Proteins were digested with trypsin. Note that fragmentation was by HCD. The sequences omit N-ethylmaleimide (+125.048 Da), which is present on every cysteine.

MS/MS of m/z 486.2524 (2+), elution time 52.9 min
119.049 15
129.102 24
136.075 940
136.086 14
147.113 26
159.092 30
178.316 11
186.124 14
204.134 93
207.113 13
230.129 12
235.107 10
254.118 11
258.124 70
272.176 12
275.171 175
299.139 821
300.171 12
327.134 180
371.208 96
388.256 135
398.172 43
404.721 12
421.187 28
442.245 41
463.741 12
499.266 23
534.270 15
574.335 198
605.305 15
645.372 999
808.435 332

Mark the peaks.
129.102: y1-H2O, 136.075: imm. Y, 147.113: y1, 159.092: imm. W, 186.124: y2-H2O, 204.134: y2, 207.113: internal-YA-CO, 230.129: internal-AW-CO, 235.107: internal-YA, 258.124: internal-AW, 272.176: internal-WL-CO, 275.171: y3, 299.139: a2, 300.171: internal-WL, 327.134: b2, 371.208: internal-AWL, 388.256: y4, 398.172: b3, 404.721: y7^2, 421.187: internal-YAW, 442.245: internal-AWLA, 534.270: internal-YAWL, 574.335: y5, 645.372: y6, 808.435: y7

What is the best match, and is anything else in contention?
YYAWLAGK - secure, 99%